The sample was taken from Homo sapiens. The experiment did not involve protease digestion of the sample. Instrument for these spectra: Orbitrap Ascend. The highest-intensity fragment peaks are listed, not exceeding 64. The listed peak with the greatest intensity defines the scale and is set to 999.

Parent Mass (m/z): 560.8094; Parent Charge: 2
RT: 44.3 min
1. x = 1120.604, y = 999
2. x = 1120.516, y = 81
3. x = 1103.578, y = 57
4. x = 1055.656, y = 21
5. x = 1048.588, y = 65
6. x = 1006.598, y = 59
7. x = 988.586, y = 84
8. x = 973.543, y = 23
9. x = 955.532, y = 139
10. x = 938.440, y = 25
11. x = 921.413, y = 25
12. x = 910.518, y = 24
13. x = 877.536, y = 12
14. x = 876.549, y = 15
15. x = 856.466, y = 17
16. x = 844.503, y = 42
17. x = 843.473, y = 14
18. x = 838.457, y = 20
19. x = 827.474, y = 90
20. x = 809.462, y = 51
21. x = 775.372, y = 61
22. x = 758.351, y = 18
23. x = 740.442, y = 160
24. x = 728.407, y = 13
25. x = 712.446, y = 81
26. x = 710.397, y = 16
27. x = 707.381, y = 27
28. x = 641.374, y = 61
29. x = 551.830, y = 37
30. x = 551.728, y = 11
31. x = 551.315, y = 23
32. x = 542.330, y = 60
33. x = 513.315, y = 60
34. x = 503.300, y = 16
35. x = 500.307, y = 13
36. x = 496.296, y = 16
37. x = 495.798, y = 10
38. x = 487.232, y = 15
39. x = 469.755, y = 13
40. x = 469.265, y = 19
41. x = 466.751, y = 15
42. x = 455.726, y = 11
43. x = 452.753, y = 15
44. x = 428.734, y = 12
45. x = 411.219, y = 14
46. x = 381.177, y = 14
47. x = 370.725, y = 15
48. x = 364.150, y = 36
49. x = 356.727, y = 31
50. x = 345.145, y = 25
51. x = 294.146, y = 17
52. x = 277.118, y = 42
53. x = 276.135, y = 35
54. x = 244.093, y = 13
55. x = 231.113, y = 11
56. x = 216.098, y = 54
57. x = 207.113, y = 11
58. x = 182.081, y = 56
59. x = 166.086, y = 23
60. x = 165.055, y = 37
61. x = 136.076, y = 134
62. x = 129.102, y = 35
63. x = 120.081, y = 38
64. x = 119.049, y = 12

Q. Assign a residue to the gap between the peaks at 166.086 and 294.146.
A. A gap of 128.060 fits glutamine (Q), residue mass 128.059.

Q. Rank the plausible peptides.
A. RKLDQVSQF
Conf.: almost certain, 99%

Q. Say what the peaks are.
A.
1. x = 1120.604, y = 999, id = n/a
2. x = 1120.516, y = 81, id = n/a
3. x = 1103.578, y = 57, id = n/a
4. x = 1055.656, y = 21, id = n/a
5. x = 1048.588, y = 65, id = n/a
6. x = 1006.598, y = 59, id = n/a
7. x = 988.586, y = 84, id = n/a
8. x = 973.543, y = 23, id = n/a
9. x = 955.532, y = 139, id = b(8)
10. x = 938.440, y = 25, id = n/a
11. x = 921.413, y = 25, id = n/a
12. x = 910.518, y = 24, id = n/a
13. x = 877.536, y = 12, id = n/a
14. x = 876.549, y = 15, id = n/a
15. x = 856.466, y = 17, id = n/a
16. x = 844.503, y = 42, id = n/a
17. x = 843.473, y = 14, id = n/a
18. x = 838.457, y = 20, id = n/a
19. x = 827.474, y = 90, id = b(7)
20. x = 809.462, y = 51, id = b(7)-H2O
21. x = 775.372, y = 61, id = n/a
22. x = 758.351, y = 18, id = n/a
23. x = 740.442, y = 160, id = b(6)
24. x = 728.407, y = 13, id = n/a
25. x = 712.446, y = 81, id = a(6)
26. x = 710.397, y = 16, id = n/a
27. x = 707.381, y = 27, id = n/a
28. x = 641.374, y = 61, id = b(5)
29. x = 551.830, y = 37, id = n/a
30. x = 551.728, y = 11, id = n/a
31. x = 551.315, y = 23, id = n/a
32. x = 542.330, y = 60, id = n/a
33. x = 513.315, y = 60, id = b(4)
34. x = 503.300, y = 16, id = n/a
35. x = 500.307, y = 13, id = n/a
36. x = 496.296, y = 16, id = n/a
37. x = 495.798, y = 10, id = n/a
38. x = 487.232, y = 15, id = n/a
39. x = 469.755, y = 13, id = b(8)-NH3++
40. x = 469.265, y = 19, id = b(8)-H2O++
41. x = 466.751, y = 15, id = n/a
42. x = 455.726, y = 11, id = n/a
43. x = 452.753, y = 15, id = n/a
44. x = 428.734, y = 12, id = n/a
45. x = 411.219, y = 14, id = n/a
46. x = 381.177, y = 14, id = y(3)
47. x = 370.725, y = 15, id = b(6)++
48. x = 364.150, y = 36, id = y(3)-NH3
49. x = 356.727, y = 31, id = n/a
50. x = 345.145, y = 25, id = n/a
51. x = 294.146, y = 17, id = y(2)
52. x = 277.118, y = 42, id = y(2)-NH3
53. x = 276.135, y = 35, id = y(2)-H2O
54. x = 244.093, y = 13, id = n/a
55. x = 231.113, y = 11, id = n/a
56. x = 216.098, y = 54, id = n/a
57. x = 207.113, y = 11, id = n/a
58. x = 182.081, y = 56, id = n/a
59. x = 166.086, y = 23, id = y(1)
60. x = 165.055, y = 37, id = n/a
61. x = 136.076, y = 134, id = n/a
62. x = 129.102, y = 35, id = n/a
63. x = 120.081, y = 38, id = Imm-F
64. x = 119.049, y = 12, id = n/a

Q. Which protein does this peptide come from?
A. Protein O-GlcNAcase (OGA, O60502), residues 156 to 164.

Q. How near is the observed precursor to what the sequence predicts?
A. Error in ppm: +0.5 (calculated m/z 560.8091).